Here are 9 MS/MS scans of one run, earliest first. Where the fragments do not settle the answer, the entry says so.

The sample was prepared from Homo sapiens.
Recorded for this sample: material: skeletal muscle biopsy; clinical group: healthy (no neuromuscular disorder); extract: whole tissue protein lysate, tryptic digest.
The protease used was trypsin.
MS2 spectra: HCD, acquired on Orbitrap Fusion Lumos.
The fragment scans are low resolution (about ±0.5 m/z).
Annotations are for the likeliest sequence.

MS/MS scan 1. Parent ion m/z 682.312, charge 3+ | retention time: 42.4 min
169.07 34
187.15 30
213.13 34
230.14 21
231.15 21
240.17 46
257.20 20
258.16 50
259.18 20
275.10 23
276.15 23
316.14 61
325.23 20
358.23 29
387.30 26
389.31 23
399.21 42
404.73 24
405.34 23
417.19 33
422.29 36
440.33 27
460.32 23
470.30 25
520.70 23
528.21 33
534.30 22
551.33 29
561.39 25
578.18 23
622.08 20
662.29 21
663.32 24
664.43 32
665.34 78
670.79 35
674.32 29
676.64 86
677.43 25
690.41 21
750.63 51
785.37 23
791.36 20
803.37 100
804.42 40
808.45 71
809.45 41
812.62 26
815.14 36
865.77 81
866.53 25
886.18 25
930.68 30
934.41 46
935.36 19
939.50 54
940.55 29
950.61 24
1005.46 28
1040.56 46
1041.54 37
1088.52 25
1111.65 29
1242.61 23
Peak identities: 275.10 = y2 +QK; 422.29 = y3 +F; 551.33 = y4 +E; 808.45 = y6 +KE; 404.73 = y6(2+); 939.50 = y7 +M; 470.30 = y7(2+); 1040.56 = y8 +T; 520.70 = y8(2+); 1111.65 = y9 +A; 1242.61 = y10 +M; 622.08 = y10(2+); 750.63 = y12(2+) +KE; 815.14 = y13(2+) +E; 865.77 = y14(2+) +T; 187.15 = b2 +(fo)-SA; 316.14 = b3 +E; 417.19 = b4 +T; 674.32 = b6 +EK; 803.37 = b7 +E; 934.41 = b8 +M; 1005.46 = b9 +A; 812.62 = b14(2+); 886.18 = b15(2+) +F; 257.20 = y2-H2O; 534.30 = y4-NH3; 662.29 = y5-H2O; 663.32 = y5-NH3; 791.36 = y6-NH3; 169.07 = b2-H2O; 399.21 = b4-H2O; 528.21 = b5-H2O; 785.37 = b7-H2O; 1088.52 = b10-H2O; 676.64 = prec-H2O(3+); 804.42 = b7 isotope; 809.45 = y6 isotope; 935.36 = b8 isotope; 940.55 = y7 isotope; 1041.54 = y8 isotope
Peptide call: (fo)-SAETEKEMATMKEEFQK - 0.75; else S(fo)AETEKEMATMKEEFQK - 0.10

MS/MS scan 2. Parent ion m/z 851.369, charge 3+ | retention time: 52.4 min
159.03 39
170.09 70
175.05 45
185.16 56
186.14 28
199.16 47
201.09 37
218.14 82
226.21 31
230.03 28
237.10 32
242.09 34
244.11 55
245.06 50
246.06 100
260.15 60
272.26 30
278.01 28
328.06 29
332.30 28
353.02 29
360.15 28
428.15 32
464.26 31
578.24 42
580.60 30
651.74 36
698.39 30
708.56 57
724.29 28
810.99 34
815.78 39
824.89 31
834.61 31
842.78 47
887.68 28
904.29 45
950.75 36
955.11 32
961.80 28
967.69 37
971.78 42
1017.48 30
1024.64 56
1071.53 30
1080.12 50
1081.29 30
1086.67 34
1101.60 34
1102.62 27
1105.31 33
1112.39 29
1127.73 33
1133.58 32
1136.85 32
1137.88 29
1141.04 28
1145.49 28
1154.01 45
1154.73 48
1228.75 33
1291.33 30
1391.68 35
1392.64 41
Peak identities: 278.01 = y2 +MK; 464.26 = y3 +W; 578.24 = y4 +N; 1228.75 = y9; 1391.68 = y10 +Y; 904.29 = y14(2+); 967.69 = y15(2+) +Q; 1024.64 = y16(2+) +I; 1154.01 = y18(2+) +MQ; 246.06 = b2 +NM; 260.15 = y2-H2O; 360.15 = b3-NH3; 218.14 = a2; 1145.49 = y18-NH3(2+) or y18-H2O(2+); 159.03 = immonium W
Peptide call: NMMQIQSDNVYKEDYN(deam)NWMK - 0.75; else NMMQIQSDN(deam)VYKEDYNNWMK - 0.10

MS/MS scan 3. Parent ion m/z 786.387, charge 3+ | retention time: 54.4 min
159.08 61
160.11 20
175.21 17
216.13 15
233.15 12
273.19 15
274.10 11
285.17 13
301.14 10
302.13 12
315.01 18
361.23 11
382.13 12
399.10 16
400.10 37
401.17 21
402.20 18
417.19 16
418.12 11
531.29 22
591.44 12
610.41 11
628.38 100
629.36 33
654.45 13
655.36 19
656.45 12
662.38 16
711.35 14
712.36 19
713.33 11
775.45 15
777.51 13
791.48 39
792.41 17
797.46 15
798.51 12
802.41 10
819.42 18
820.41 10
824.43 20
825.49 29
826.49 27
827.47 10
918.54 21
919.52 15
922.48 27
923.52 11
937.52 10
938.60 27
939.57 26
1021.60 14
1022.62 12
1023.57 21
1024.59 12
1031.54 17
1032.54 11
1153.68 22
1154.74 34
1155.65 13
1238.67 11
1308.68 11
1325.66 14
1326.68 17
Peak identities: 175.21 = y1 +R; 361.23 = y3 +AD; 531.29 = y5 +GI; 628.38 = y6 +P; 791.48 = y7 +Y; 922.48 = y8 +M; 1023.57 = y9 +T; 1238.67 = y12 +GGT; 1325.66 = y13 +S; 273.19 = y2-NH3; 610.41 = y6-H2O; 1308.68 = y13-NH3; 802.41 = b7-H2O; 216.13 = a2; 591.44 = y11(2+) or b5; 629.36 = y6 isotope; 792.41 = y7 isotope; 923.52 = y8 isotope; 1024.59 = y9 isotope
Peptide call: KDLYAN(deam)NVLSGGTTMYPGIADR - 0.20; else KDLYANN(deam)VLSGGTTMYPGIADR - 0.20

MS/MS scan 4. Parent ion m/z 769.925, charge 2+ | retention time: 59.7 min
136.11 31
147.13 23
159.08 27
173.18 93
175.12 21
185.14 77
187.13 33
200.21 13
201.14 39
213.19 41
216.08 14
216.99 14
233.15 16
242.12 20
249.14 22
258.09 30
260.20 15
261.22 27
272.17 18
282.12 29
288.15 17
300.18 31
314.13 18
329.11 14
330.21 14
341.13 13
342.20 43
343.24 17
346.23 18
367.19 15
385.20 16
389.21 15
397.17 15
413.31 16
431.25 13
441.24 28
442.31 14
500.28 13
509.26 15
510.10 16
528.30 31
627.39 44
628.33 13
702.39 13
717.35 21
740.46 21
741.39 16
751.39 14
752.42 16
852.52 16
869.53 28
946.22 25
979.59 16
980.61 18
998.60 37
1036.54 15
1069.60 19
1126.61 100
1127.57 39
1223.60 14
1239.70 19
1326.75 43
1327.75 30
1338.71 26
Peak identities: 147.13 = y1 +K; 260.20 = y2 +L; 431.25 = y4 +GN; 528.30 = y5 +D(-h2o); 627.39 = y6 +V; 740.46 = y7 +I; 869.53 = y8 +E; 998.60 = y9 +E; 1069.60 = y10 +A; 1126.61 = y11 +G; 1239.70 = y12 +I; 1326.75 = y13 +S; 213.19 = b2 +LV; 300.18 = b3 +S; 413.31 = b4 +I; 242.12 = y2-H2O; 852.52 = y8-NH3; 282.12 = b3-H2O; 185.14 = a2; 272.17 = a3; 628.33 = y6 isotope; 1127.57 = y11 isotope; 1327.75 = y13 isotope
Peptide call: LVSIGAEEIVD(-h2o)GNLK - 0.90
Mods: dehydration on D11 | Calculated mass: 1537.8352 Da | Cleavages seen: 12 of 14

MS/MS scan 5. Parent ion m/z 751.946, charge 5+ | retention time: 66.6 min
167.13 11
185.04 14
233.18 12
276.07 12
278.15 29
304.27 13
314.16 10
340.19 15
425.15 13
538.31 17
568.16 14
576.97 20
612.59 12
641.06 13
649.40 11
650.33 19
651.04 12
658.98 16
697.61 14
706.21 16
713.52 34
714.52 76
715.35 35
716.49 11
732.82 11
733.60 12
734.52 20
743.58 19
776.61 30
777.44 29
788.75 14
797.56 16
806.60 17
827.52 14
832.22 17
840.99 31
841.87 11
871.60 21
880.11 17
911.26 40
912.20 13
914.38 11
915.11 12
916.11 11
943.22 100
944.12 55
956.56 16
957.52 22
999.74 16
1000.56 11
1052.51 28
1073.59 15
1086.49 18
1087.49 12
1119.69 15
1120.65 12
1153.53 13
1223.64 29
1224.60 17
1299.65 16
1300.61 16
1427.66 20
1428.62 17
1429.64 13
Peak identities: 278.15 = y2 +MK; 957.52 = y8; 1086.49 = y9 +E; 1223.64 = y10 +H; 697.61 = y12(2+) +GI; 776.61 = y14(2+) +SA; 840.99 = y15(2+) +E; 914.38 = y16(2+) +M(ox); 943.22 = y17(2+) +G; 999.74 = y18(2+) +I; 304.27 = b2 +FR; 576.97 = b7(2+); 1299.65 = b8 +F; 650.33 = b8(2+); 1427.66 = b9 +Q; 714.52 = b9(2+); 806.60 = b11(2+) +PS; 880.11 = b12(2+) +F; 1087.49 = y9 isotope; 1224.60 = y10 isotope; 1300.61 = b8 isotope; 1428.62 = b9 isotope
Peptide call: FRC(gsh)PETLFQPSFIGM(ox)ESAGIHETTYNSIMK - 0.55

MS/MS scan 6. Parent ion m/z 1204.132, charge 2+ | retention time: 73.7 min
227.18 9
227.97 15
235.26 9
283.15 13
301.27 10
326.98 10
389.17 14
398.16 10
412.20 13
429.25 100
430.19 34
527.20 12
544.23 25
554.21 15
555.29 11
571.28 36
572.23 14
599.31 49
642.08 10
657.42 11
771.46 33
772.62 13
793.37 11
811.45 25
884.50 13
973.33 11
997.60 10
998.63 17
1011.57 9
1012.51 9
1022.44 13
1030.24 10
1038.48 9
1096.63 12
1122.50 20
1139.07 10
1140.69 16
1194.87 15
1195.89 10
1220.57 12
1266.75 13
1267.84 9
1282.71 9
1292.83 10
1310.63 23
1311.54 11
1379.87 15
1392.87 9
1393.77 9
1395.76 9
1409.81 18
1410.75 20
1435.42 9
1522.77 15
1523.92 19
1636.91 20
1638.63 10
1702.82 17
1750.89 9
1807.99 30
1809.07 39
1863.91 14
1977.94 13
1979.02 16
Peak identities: nothing assigned
Peptide call: no confident match

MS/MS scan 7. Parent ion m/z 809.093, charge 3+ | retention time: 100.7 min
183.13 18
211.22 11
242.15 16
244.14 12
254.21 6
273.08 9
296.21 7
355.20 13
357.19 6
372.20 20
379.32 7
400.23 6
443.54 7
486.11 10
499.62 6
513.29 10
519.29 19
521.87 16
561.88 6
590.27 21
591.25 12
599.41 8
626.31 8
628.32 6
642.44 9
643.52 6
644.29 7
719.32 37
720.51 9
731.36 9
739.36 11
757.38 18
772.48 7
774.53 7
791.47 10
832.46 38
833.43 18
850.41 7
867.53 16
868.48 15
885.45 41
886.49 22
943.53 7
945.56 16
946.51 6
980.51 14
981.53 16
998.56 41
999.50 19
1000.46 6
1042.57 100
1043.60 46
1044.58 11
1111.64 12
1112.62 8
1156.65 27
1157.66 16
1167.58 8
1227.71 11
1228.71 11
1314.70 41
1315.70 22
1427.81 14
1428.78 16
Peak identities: 372.20 = y4; 519.29 = y5 +F; 590.27 = y6 +A; 719.32 = y7 +E; 832.46 = y8 +L; 945.56 = y9 +L; 1042.57 = y10 +P; 521.87 = y10(2+); 1227.71 = y12 +AN; 1314.70 = y13 +S; 1427.81 = y14 +I; 242.15 = b2 +IQ; 400.23 = b4 +GT; 513.29 = b5 +L; 642.44 = b6 +E; 757.38 = b7 +D; 379.32 = b7(2+); 885.45 = b8 +Q; 998.56 = b9 +I; 1111.64 = b10 +I; 355.20 = y4-NH3; 739.36 = b7-H2O; 867.53 = b8-H2O; 980.51 = b9-H2O; 981.53 = b9-NH3; 626.31 = b12-H2O(2+); 1156.65 = y11 or y22(2+); 720.51 = y7 isotope; 833.43 = y8 isotope; 886.49 = b8 isotope; 946.51 = y9 isotope; 999.50 = b9 isotope; 1043.60 = y10 isotope; 1112.62 = b10 isotope; 1228.71 = y12 isotope; 1315.70 = y13 isotope; 1428.78 = y14 isotope
Peptide call: IQGTLEDQIISANPLLEAFGN(-nh3)AK - 0.65

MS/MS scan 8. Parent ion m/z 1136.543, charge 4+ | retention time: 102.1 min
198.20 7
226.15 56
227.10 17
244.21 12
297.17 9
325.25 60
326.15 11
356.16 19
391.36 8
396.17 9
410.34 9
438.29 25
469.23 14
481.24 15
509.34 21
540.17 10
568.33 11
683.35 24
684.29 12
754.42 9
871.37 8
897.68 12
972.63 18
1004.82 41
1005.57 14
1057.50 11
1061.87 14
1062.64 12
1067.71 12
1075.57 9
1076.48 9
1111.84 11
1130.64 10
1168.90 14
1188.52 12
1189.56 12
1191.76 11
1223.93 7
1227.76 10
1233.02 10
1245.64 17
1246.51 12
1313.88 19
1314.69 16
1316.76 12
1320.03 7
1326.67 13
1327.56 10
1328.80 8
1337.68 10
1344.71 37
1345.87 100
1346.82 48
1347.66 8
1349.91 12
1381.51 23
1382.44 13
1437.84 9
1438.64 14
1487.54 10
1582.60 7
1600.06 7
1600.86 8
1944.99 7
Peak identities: 244.21 = y2 +PK; 391.36 = y3 +F; 1130.64 = y9; 1582.60 = y13; 1004.82 = y17(2+); 1168.90 = y20(2+) +IVD; 1233.02 = y21(2+) +E; 1345.87 = y23(2+) +PE; 1438.64 = y25(2+) +IA; 1075.57 = b9; 1188.52 = b10 +L; 1245.64 = b11 +G; 1344.71 = b12 +V; 226.15 = y2-H2O; 1223.93 = y21-H2O(2+); 871.37 = b8-H2O; 1057.50 = b9-H2O; 1326.67 = b12-H2O; 1316.76 = y11 or b24(2+); 1246.51 = b11 isotope; 1327.56 = b12-H2O isotope
Peptide call: EAMQQADDWLGVPQVIAPEEIVDPN(deam)VDEHSVM(ox)TYLSQFPK - 0.40; else EAMQQADDWLGVPQVIAPEEIVDPNVDEHSVM(ox)TYLSQFPK as its M+1 isotope - 0.35

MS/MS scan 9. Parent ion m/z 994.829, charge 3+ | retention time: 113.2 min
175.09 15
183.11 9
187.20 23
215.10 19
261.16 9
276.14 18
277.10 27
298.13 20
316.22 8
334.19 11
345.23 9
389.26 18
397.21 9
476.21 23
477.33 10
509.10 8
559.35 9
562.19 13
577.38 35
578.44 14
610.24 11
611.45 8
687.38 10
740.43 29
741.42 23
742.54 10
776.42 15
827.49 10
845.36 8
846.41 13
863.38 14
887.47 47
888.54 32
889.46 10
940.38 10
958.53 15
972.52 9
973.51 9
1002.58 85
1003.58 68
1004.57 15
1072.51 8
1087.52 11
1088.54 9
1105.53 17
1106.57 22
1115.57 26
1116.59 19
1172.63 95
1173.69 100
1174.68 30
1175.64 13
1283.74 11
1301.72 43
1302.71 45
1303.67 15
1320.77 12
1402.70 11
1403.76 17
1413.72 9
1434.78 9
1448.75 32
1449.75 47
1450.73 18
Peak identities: 175.09 = y1 +R; 276.14 = y2 +T; 577.38 = y5 +TSI; 740.43 = y6 +Y; 887.47 = y7 +F; 1002.58 = y8 +D; 1115.57 = y9 +I; 1172.63 = y10 +G; 1301.72 = y11 +E; 1448.75 = y12 +F; 215.10 = b2 +TL; 776.42 = b8; 863.38 = b9 +S; 1105.53 = b11 +LE; 1283.74 = y11-H2O; 687.38 = b7-H2O; 845.36 = b9-H2O; 846.41 = b9-NH3; 958.53 = b10-H2O; 1087.52 = b11-H2O; 1402.70 = b14-H2O; 187.20 = a2; 389.26 = y3 or b4; 476.21 = b5 or y4; 559.35 = b6-H2O or y5-H2O; 578.44 = y5 isotope; 888.54 = y7 isotope; 1116.59 = y9 isotope
Peptide call: TLSSSTQASLEIDSLFEGIDFYTSITR as its M+1 isotope - 0.90
Mods: none | Calculated mass: 2980.4553 Da | Cleavages seen: 14 of 26